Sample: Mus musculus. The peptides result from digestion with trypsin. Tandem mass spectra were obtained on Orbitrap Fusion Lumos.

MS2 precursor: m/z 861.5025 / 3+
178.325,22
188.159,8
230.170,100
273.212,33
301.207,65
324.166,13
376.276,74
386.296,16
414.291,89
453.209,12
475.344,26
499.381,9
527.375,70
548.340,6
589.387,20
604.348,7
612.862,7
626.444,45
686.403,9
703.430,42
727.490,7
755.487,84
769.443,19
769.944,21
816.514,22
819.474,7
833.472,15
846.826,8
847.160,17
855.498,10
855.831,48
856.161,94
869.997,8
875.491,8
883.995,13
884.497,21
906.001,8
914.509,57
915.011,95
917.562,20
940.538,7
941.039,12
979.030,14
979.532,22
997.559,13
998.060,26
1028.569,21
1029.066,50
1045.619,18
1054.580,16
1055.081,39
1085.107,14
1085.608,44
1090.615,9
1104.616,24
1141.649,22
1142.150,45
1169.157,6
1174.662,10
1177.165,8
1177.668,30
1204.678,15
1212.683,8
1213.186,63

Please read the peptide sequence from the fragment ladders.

The precursor, m/z 861.5025 with charge state 3+, has neutral mass 2581.486 Da.

Start at 19.018 (water plus a proton) and follow the y series from the C-terminus:
y1 376.276: +357.258 = K(+229.16)
y2 475.344: +99.068 = V
y3 589.387: +114.043 = N
y4 703.430: +114.043 = N
y5 816.514: +113.084 = L/I
y6 917.562: +101.048 = T
y7 1045.619: +128.057 = Q
y8 1174.662: +129.043 = E
From the final y ion to the whole peptide (MH+): 1407.83 = an unassigned stretch

b series from the N-terminal end, starting value H+ (1.007):
b1 301.207: +300.200 = A with the terminal +229.16
b2 414.291: +113.084 = L/I
b3 527.375: +113.084 = L/I
b4 626.444: +99.069 = V
b5 755.487: +129.043 = E

Given the precursor mass, the b ion at 755.487 and the y ion at 1174.662 break bonds that are 653.35 apart: an unassigned stretch

These singly charged ions give only part of the sequence: [TMT6plex]-ALLVE(653.35 Da)EQTLNNVK[TMT6plex]. L is written for L/I.

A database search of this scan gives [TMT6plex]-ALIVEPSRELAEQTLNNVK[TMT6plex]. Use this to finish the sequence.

PSRELA weighs 653.350, for the gap of 653.35.
Calculated mass 2581.484 Da; observed 2581.486 Da.

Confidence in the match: 99%
Peak identities:
230.17: intact tag
273.21: a_1+
301.21: b_1+
376.28: y_1+
386.30: a_2+
414.29: b_2+
475.34: y_2+
499.38: a_3+
527.38: b_3+
548.34: b_8++
589.39: y_3+
604.35: b_9-NH3++
612.86: b_9++
626.44: b_4+
686.40: y_4-NH3+
703.43: y_4+
727.49: a_5+
755.49: b_5+
769.44: b_12++
769.94: b_12++ 13C
816.51: y_5+
833.47: b_13++
855.50: precursor-H2O+++
855.83: precursor-NH3+++
856.16: precursor-NH3+++ 13C
884.00: b_14++
884.50: b_14++ 13C
906.00: y_14-NH3++
914.51: y_14++
915.01: y_14++ 13C
917.56: y_6+
940.54: b_15++
941.04: b_15++ 13C
979.03: y_15++
979.53: y_15++ 13C
997.56: b_16++
998.06: b_16++ 13C
1028.57: y_16++
1029.07: y_16++ 13C
1045.62: y_7+
1054.58: b_17++
1085.11: y_17++
1141.65: y_18++
1142.15: y_18++ 13C
1174.66: y_8+